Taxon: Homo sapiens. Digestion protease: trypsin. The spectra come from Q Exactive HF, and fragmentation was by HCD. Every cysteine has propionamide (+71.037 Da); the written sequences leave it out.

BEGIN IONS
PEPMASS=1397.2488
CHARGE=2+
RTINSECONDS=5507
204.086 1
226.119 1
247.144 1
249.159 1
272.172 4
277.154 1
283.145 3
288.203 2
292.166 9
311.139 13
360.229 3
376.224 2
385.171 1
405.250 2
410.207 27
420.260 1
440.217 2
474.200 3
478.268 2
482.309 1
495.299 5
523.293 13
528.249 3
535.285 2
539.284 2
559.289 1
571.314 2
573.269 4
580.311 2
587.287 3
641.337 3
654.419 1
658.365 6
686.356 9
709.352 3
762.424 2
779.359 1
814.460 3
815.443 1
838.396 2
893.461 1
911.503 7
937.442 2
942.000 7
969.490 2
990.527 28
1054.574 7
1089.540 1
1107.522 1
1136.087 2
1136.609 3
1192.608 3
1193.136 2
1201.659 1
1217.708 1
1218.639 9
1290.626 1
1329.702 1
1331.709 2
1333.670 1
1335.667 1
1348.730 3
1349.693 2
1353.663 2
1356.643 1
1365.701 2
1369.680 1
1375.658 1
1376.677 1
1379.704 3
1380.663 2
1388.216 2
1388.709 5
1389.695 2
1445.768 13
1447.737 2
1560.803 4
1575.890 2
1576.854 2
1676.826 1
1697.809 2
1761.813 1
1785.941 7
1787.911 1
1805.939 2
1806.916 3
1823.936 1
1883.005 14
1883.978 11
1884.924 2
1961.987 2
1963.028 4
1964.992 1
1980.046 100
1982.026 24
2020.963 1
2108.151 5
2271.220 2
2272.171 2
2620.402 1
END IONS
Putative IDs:
1. YFVLYKPPPKDNIPALVEEYLER - 99%
Modifications: none
Elemental formula: C134H201N29O36
Monoisotopic mass: 2792.4789 Da
Explained intensity: 67%
Backbone bonds with an ion: 13 of 22
Protein match: Activating signal cointegrator 1 complex subunit 2 (ASCC2, Q9H1I8)
Protein positions: 36-58
Species: Homo sapiens
Precursor neutral mass: 2792.483 Da
Explained peaks: 580.311 -> y4; 709.352 -> y5; 838.396 -> y6; 1218.639 -> y10; 1445.768 -> y12; 1560.803 -> y13; 1785.941 -> y15; 1883.005 -> y16; 942.000 -> y16(2+); 1980.046 -> y17; 990.527 -> y17(2+); 2108.151 -> y18; 1054.574 -> y18(2+); 2271.220 -> y19; 311.139 -> b2; 410.207 -> b3; 523.293 -> b4; 686.356 -> b5; 911.503 -> b7; 1348.730 -> b11; 1963.028 -> y17-NH3; 283.145 -> a2; 495.299 -> a4; 658.365 -> a5; 247.144 -> FV internal; 249.159 -> LY-CO internal; 277.154 -> LY internal; 292.166 -> YK internal; 360.229 -> FVL internal; 376.224 -> VLY internal; 405.250 -> LYK internal; 420.260 -> KPPP internal; 440.217 -> DNIP internal; 535.285 -> PPPKD internal